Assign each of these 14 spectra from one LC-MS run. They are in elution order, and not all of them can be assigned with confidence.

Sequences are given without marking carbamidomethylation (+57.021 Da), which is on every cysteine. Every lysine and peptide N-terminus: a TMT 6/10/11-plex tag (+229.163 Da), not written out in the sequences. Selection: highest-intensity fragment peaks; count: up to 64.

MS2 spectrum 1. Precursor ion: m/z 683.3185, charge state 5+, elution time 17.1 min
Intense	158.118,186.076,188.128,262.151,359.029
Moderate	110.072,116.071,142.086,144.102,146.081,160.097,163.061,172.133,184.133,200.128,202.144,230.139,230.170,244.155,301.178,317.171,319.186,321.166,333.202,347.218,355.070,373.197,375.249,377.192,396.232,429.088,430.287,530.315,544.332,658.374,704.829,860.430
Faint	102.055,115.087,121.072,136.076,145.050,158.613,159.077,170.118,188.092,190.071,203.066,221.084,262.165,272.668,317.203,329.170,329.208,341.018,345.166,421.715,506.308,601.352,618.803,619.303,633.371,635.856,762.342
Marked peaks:
- y2 +SR, 262.151
- y5++ +GKD, 396.232
- y9++, 618.803
- y11++ +GD, 704.829
- y12++ +N[+0.9840], 762.342
- b1 +S, 317.203
- b2 +L, 430.287
- b3 +N, 544.332
- b4 +G, 601.352
- b5 +G, 658.374
- b7 +SD, 860.430
- internal DGK, 530.315
- immonium E, 102.055
- immonium H, 110.072
- intact tag, 230.170
- y9++ isotope, 619.303
Leading candidate: SLNGGSDAQESNHPQHN[+0.9840]GDSNEDGKDSR picked at isotope +1 - medium; or SLNGGSDAQESNHPQHNGDSNEDGKDSR picked at isotope +2 - very low
The extra dalton could be deamidation or an isotope peak.
Neutral mass: 3411.556 Da (M+1 peak)

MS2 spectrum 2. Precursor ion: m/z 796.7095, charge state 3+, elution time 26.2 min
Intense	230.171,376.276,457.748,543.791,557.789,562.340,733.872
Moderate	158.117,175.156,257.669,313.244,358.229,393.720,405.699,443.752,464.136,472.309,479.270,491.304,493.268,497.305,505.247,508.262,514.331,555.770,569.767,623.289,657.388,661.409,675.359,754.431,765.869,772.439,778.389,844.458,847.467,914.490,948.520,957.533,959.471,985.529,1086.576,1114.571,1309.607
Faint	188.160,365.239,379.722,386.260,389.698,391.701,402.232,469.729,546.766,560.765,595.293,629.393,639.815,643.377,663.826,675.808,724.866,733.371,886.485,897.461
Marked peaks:
- y1 +K, 376.276
- b7++, 560.765
- intact tag, 230.171
Leading candidate: TQHCNSYSDVSSNSSEK - low
Neutral mass: 2387.107 Da

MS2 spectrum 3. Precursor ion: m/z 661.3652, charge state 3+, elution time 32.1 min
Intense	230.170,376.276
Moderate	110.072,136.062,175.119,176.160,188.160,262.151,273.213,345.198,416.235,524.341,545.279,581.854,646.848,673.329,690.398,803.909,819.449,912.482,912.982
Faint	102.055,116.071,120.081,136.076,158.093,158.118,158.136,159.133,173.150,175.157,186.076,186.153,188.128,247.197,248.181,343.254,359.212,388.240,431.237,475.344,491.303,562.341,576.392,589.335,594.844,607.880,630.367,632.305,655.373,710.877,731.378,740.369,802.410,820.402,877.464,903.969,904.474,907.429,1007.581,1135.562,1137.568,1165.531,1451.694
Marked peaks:
- y1 +K, 376.276
- y2 +D, 491.303
- y3 +A, 562.341
- y4 +Q, 690.398
- y10++, 819.449
- b1 +N[+0.9840], 345.198
- b2 +A, 416.235
- b3 +E, 545.279
- b5 +QF, 820.402
- b6++ +K, 589.335
- b7++ +D, 646.848
- b8++ +Q, 710.877
- b10++ +AD, 803.909
- a2, 388.240
- immonium E, 102.055
- immonium F, 120.081
- intact tag, 230.170
Leading candidate: N[+0.9840]AEQFKDQADK - high
Precursor mass error: +0.6 ppm
Explained intensity: 48%
Cleavages seen: 9 of 10
Neutral mass: 1981.074 Da

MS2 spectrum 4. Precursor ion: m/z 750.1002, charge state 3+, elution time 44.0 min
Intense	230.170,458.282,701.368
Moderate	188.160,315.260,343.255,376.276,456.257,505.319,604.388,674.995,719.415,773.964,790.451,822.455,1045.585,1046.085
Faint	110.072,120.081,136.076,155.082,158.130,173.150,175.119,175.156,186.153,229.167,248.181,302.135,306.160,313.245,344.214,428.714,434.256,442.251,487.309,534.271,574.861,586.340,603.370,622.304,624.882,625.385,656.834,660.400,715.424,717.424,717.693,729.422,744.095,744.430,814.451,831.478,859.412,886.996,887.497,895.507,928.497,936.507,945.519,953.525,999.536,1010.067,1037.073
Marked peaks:
- y1 +K, 376.276
- y2 +E, 505.319
- y3 +V, 604.388
- y4 +D, 719.415
- y5 +A, 790.451
- y7++ +TK, 624.882
- y8++ +A, 660.400
- y9++ +N, 717.424
- y10++ +I, 773.964
- y11++ +D, 831.478
- y12++ +Q, 895.507
- b1 +L, 343.255
- b2 +D, 458.282
- b3 +Q, 586.340
- b4 +D, 701.368
- b5 +I, 814.451
- b6 +N, 928.497
- b7 +A, 999.536
- b9++ +TK, 729.422
- b11++ +AD, 822.455
- b13++ +VE, 936.507
- y2-H2O, 487.309
- y12-NH3++, 886.996
- a1, 315.260
- parent-NH3+++, 744.095
- intact tag, 230.170
- y7++ isotope, 625.385
- parent-NH3+++ isotope, 744.430
- y12-NH3++ isotope, 887.497
Leading candidate: LDQDINATKADVEK picked at isotope +1 - high
Explained intensity: 69%
Cleavages seen: 12 of 13
Neutral mass: 2247.279 Da (M+1 peak)

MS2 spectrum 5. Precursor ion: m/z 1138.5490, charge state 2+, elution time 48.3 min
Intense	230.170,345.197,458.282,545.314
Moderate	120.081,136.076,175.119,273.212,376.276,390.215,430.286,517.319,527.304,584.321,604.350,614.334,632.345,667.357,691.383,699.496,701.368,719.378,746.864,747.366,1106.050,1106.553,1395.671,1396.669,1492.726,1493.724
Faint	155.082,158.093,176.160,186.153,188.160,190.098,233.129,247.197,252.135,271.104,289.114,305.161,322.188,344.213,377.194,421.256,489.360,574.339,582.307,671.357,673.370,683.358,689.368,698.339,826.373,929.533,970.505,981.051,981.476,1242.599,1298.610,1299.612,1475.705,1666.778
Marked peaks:
- y1 +R, 175.119
- y2 +F, 322.188
- y3 +V, 421.256
- y4 +Y, 584.321
- b1 +D, 345.197
- b2 +L, 458.282
- b3 +S, 545.314
- b4 +S, 632.345
- b5 +S, 719.378
- b8 +PPG, 970.505
- y1-NH3, 158.093
- y2-NH3, 305.161
- y5-CH4SO, 667.357
- y8-CH4SO, 981.476
- y11-CH4SO, 1298.610
- y12-CH4SO, 1395.671
- y13-CH4SO, 1492.726
- y15-CH4SO, 1666.778
- b3-H2O, 527.304
- b4-H2O, 614.334
- b5-H2O, 701.368
- a2, 430.286
- a3, 517.319
- a4, 604.350
- a5, 691.383
- parent-CH4SO++, 1106.050
- internal PG, 155.082
- internal PPG, 252.135
- immonium F, 120.081
- immonium Y, 136.076
- intact tag, 230.170
- parent-CH4SO++ isotope, 1106.553
- y11-CH4SO isotope, 1299.612
- y12-CH4SO isotope, 1396.669
- y13-CH4SO isotope, 1493.724
Leading candidate: DLSSSPPGPYGQEM[+15.9949]YVFR picked at isotope +1 - medium; or DLSSSPPGP[+15.9949]YGQEMYVFR picked at isotope +1 - very low; or DLSSSPP[+15.9949]GPYGQEMYVFR picked at isotope +1 - very low
Positional isomers that this scan does not fully resolve.
Neutral mass: 2275.083 Da (M+1 peak)

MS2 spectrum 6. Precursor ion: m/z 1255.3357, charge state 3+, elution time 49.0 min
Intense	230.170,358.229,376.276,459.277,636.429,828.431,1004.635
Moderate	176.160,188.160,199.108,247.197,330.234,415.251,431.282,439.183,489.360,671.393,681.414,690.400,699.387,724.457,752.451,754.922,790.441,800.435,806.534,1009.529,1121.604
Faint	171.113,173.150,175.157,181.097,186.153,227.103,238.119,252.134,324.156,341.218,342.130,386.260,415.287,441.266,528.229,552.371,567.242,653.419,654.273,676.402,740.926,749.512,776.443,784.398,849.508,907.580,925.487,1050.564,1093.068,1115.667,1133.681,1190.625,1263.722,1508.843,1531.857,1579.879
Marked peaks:
- y1 +K, 376.276
- y2 +L, 489.360
- y3 +F, 636.429
- y4 +I, 749.512
- y5 +G, 806.534
- y6 +T, 907.580
- y7 +P, 1004.635
- y8 +E, 1133.681
- y12, 1531.857
- y18++, 1093.068
- b1 +Q, 358.229
- b2 +T, 459.277
- b4 +PE[+14.0157], 699.387
- b5 +E, 828.431
- b6 +P, 925.487
- b8++ +PK, 690.400
- b9 +E, 1508.843
- b9++, 754.922
- b10 +A, 1579.879
- b10++, 790.441
- b14++, 1009.529
- y8-H2O, 1115.667
- b2-H2O, 441.266
- a1, 330.234
- a2, 431.282
- a4, 671.393
- a5, 800.435
- internal GI, 171.113
- internal TP-H2O, 181.097
- internal TP, 199.108
- internal EP, 227.103
- internal EPP, 324.156
- internal PED, 342.130
- internal PPED, 439.183
- internal PTAEE, 528.229
- internal PPK, 552.371
- internal PPEDQ, 567.242
- internal PPEDQS, 654.273
- internal EPPK, 681.414
- internal PPKEA, 752.451
- internal PPKEAP, 849.508
- intact tag, 230.170
Leading candidate: QTPE[+14.0157]EPPKEAPPEDQSPTAEEPTGIFLK - fairly high
Precursor mass error: +1.1 ppm
Explained intensity: 83%
Cleavages seen: 18 of 27
Neutral mass: 3762.985 Da

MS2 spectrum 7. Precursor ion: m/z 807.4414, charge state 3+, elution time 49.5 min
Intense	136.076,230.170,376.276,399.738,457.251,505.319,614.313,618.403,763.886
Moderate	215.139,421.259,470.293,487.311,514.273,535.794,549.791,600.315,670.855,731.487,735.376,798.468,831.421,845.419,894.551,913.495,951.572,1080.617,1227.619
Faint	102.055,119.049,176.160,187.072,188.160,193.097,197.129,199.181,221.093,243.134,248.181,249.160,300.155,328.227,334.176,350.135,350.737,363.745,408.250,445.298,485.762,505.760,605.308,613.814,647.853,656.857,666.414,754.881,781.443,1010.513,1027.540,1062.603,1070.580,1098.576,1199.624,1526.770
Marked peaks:
- y1 +K, 376.276
- y2 +E, 505.319
- y3 +L, 618.403
- y4 +I, 731.487
- y5 +Y, 894.551
- y6 +G, 951.572
- y7 +E, 1080.617
- b5, 798.468
- b5++, 399.738
- b6 +D, 913.495
- b6++, 457.251
- b7++ +G, 485.762
- b8 +G, 1027.540
- b8++, 514.273
- b9 +A, 1098.576
- b9++, 549.791
- b10 +E, 1227.619
- b10++, 614.313
- b11++ +I, 670.855
- b12++ +E, 735.376
- b13 +G, 1526.770
- b13++, 763.886
- b14++ +Y, 845.419
- y2-H2O, 487.311
- y7-H2O, 1062.603
- b2-NH3, 470.293
- b4-NH3, 666.414
- b5-NH3, 781.443
- b8-NH3, 1010.513
- b8-NH3++, 505.760
- b10-H2O++, 605.308
- b13-H2O++, 754.881
- a9, 1070.580
- a10, 1199.624
- internal EG, 187.072
- internal GY-CO, 193.097
- internal PV, 197.129
- internal EI-CO, 215.139
- internal GY, 221.093
- internal EI, 243.134
- internal IEG, 300.155
- internal GYI, 334.176
- internal EGY, 350.135
- immonium E, 102.055
- immonium Y, 136.076
- intact tag, 230.170
Leading candidate: TRPVDDGGAEIEGYILEK - high
Precursor mass error: +1.0 ppm
Explained intensity: 87%
Cleavages seen: 13 of 17
Neutral mass: 2419.302 Da
Specificity: one end was not made by the enzyme

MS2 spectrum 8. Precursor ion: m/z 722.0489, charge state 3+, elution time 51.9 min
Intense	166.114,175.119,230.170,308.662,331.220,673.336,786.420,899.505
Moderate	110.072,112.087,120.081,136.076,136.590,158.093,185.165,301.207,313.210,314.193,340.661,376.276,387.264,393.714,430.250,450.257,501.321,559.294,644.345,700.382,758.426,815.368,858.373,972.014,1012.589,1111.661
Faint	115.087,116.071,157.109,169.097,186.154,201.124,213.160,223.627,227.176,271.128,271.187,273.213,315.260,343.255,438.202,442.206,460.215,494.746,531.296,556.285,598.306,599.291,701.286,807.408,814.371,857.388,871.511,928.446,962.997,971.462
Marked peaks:
- y1 +R, 175.119
- y2 +R, 331.220
- y2++, 166.114
- y3++ +D, 223.627
- y5++ +M[+15.9949]S, 340.661
- b1 +A, 301.207
- b2 +E, 430.250
- b3 +E, 559.294
- b4 +N, 673.336
- b5 +L, 786.420
- b6 +L, 899.505
- b7 +L, 1012.589
- b8 +V, 1111.661
- y1-H2O, 157.109
- y1-NH3, 158.093
- y2-H2O, 313.210
- y2-NH3, 314.193
- y5-CH4SO++, 308.662
- a1, 273.213
- a3, 531.296
- a5, 758.426
- a6, 871.511
- parent-CH4SO+++, 700.382
- internal LV-CO, 185.165
- internal LV, 213.160
- internal LL, 227.176
- immonium R-NH3, 112.087
- intact tag, 230.170
Leading candidate: AEENLLLVLGSDM[+15.9949]SDRR picked at isotope +1 - high
Explained intensity: 72%
Cleavages seen: 12 of 16
Neutral mass: 2163.125 Da (M+1 peak)

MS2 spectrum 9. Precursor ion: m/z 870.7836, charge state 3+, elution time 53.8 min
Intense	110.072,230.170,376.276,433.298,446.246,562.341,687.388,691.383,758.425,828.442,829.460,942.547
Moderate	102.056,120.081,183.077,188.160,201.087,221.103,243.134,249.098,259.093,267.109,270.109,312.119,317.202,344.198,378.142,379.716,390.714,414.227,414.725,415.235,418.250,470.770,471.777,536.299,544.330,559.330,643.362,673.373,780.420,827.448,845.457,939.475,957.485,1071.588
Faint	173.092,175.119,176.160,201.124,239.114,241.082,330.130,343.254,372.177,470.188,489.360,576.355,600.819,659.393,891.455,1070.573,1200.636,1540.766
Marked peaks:
- y1 +K, 376.276
- y2 +G, 433.298
- y3 +E, 562.341
- y4 +E, 691.383
- y5 +H, 828.442
- y5++, 414.725
- y6 +E, 957.485
- y7 +L, 1070.573
- b1 +S, 317.202
- b2 +E, 446.246
- b3 +L, 559.330
- b4 +Q, 687.388
- b5 +A, 758.425
- b6 +A, 829.460
- b7 +L, 942.547
- b8 +E, 1071.588
- b9 +E, 1200.636
- b13, 1540.766
- y3-H2O, 544.330
- y4-H2O, 673.373
- y6-H2O, 939.475
- a2, 418.250
- a4, 659.393
- internal EA-CO, 173.092
- internal EA-H2O, 183.077
- internal EA, 201.087
- internal EH-CO, 239.114
- internal EE-H2O, 241.082
- internal EL, 243.134
- internal EH-H2O, 249.098
- internal EE, 259.093
- internal EH, 267.109
- internal EAS[-18.0106], 270.109
- internal EEA-H2O, 312.119
- internal EEA, 330.130
- internal LEE, 372.177
- immonium E, 102.056
- immonium H, 110.072
- intact tag, 230.170
Leading candidate: SELQAALEEAEAS[-18.0106]LEHEEGK - low; or SELQAALEEAE[-18.0106]ASLEHEEGK - very low
Positional isomers that this scan does not fully resolve.
Neutral mass: 2609.329 Da

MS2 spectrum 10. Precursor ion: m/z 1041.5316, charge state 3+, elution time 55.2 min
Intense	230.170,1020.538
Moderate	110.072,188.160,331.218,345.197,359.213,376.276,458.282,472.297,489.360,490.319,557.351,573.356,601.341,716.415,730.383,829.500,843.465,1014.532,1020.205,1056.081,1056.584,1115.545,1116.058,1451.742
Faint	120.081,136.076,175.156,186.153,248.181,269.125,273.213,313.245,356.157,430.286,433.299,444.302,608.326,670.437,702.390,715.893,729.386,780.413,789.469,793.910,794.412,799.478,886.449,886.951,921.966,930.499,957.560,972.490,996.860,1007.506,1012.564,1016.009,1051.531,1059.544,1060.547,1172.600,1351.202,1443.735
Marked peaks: nothing assigned
Leading candidate: unassigned
Neutral mass: 3121.573 Da

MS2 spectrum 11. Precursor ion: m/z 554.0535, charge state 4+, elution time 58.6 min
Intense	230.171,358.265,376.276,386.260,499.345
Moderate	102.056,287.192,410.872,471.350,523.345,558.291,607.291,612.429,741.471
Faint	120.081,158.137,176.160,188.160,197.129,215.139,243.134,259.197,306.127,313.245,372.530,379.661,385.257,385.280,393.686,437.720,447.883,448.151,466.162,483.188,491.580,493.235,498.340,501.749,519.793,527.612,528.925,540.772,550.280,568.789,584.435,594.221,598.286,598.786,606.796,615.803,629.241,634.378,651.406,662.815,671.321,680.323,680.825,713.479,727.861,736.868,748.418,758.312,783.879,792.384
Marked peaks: nothing assigned
Leading candidate: unidentified
Neutral mass: 2212.185 Da

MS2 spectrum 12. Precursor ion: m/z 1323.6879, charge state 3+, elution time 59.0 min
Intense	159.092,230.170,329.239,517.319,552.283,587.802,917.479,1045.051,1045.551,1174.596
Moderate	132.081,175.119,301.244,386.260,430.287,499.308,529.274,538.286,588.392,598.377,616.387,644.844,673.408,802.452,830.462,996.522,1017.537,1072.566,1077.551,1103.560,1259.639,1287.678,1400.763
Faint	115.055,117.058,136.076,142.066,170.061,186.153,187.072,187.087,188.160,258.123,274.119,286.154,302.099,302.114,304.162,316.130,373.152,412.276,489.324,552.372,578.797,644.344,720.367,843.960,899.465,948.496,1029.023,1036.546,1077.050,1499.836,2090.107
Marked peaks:
- y1 +R, 175.119
- y2 +E, 304.162
- y17++, 1077.050
- b1 +V, 329.239
- b2 +T, 430.287
- b3 +S, 517.319
- b4 +V, 616.387
- b5 +G, 673.408
- b6 +E, 802.452
- b7 +D, 917.479
- b8 +W, 1103.560
- b9 +A, 1174.596
- b10 +I, 1287.678
- b11 +L, 1400.763
- b12 +V, 1499.836
- y2-H2O, 286.154
- y6-CH4SO, 720.367
- y9-CH4SO, 1017.537
- y12-CH4SO, 1259.639
- y17-CH4SO++, 1045.051
- b2-H2O, 412.276
- b3-H2O, 499.308
- b4-H2O, 598.377
- b7-H2O, 899.465
- a1, 301.244
- a3, 489.324
- a4, 588.392
- internal GE, 187.072
- internal WA, 258.123
- internal DW-CO, 274.119
- internal GED, 302.099
- internal DW, 302.114
- internal WE, 316.130
- internal DWA, 373.152
- internal PPK, 552.372
- internal PPKYD, 830.462
- immonium Y, 136.076
- immonium W, 159.092
- intact tag, 230.170
- y17-CH4SO++ isotope, 1045.551
- y17++ isotope, 1077.551
Leading candidate: VTSVGEDWAILVWEPPKYDGGQPVTGYLM[+15.9949]ER picked at isotope +2 - medium; or VTSVGEDWAILVWEPPKYDGGQP[+15.9949]VTGYLMER picked at isotope +2 - very low; or VTSVGEDWAILVWEP[+15.9949]PKYDGGQPVTGYLMER picked at isotope +2 - very low; or VTSVGEDWAILVWEPP[+15.9949]KYDGGQPVTGYLMER picked at isotope +2 - very low
Positional isomers that this scan does not fully resolve.
Neutral mass: 3968.042 Da (M+2 peak)

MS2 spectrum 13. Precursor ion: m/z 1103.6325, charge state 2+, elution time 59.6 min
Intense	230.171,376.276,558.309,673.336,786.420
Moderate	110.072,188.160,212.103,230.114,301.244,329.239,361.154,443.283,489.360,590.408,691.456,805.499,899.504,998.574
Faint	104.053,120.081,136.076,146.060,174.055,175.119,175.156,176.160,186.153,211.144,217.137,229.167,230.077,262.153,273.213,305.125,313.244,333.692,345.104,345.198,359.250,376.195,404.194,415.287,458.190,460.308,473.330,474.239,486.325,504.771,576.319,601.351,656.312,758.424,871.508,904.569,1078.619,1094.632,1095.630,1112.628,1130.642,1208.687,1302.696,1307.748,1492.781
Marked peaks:
- y1 +K, 376.276
- y2 +L, 489.360
- y3 +T, 590.408
- y4 +T, 691.456
- y5 +N, 805.499
- y6 +V, 904.569
- y7 +W[+3.9949], 1094.632
- y8 +N, 1208.687
- y9 +V, 1307.748
- b1 +V, 329.239
- b2 +N, 443.283
- b3 +D, 558.309
- b4 +D, 673.336
- b5 +I, 786.420
- b6 +I, 899.504
- b7 +V, 998.574
- b9 +NW[+3.9949], 1302.696
- y1-NH3, 359.250
- b4-NH3, 656.312
- a1, 301.244
- a2, 415.287
- a5, 758.424
- a6, 871.508
- internal ND, 230.077
- internal NW[+3.9949], 305.125
- internal NDD, 345.104
- internal VNW[+3.9949], 404.194
- internal NDDI, 458.190
- intact tag, 230.171
Leading candidate: VNDDIIVNW[+3.9949]VNTTLK - fairly high
Precursor mass error: +4.2 ppm
Explained intensity: 74%
Cleavages seen: 14 of 14
Neutral mass: 2205.250 Da

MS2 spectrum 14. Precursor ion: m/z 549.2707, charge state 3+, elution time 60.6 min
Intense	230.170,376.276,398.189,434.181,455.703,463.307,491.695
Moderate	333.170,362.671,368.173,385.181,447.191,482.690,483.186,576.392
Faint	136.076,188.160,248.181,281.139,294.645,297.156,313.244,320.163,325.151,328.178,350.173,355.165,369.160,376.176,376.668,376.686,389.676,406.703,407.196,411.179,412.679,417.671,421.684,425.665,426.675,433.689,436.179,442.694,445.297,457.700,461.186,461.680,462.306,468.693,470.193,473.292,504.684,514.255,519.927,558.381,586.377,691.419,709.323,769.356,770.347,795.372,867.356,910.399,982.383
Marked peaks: nothing assigned
Leading candidate: unidentified
Neutral mass: 1644.790 Da

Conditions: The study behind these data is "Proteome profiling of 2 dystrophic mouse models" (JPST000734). The analysed material came from Mus musculus. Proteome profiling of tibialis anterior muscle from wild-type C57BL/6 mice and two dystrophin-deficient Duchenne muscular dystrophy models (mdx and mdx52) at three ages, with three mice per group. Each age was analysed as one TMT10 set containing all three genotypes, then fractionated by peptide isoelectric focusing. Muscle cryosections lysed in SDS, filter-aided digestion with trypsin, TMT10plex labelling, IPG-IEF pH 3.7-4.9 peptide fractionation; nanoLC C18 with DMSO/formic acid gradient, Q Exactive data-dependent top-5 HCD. Sample conditions: strain: C57BL/6 background; material: tibialis anterior muscle; health: mixed: healthy and Duchenne muscular dystrophy models; time: 16 weeks of age; multiplexed genotypes: wild type, mdx, mdx52 (3 mice each); fraction: IEF fraction 30. The digesting enzyme was trypsin. Recorded with HCD fragmentation (instrument: Q Exactive).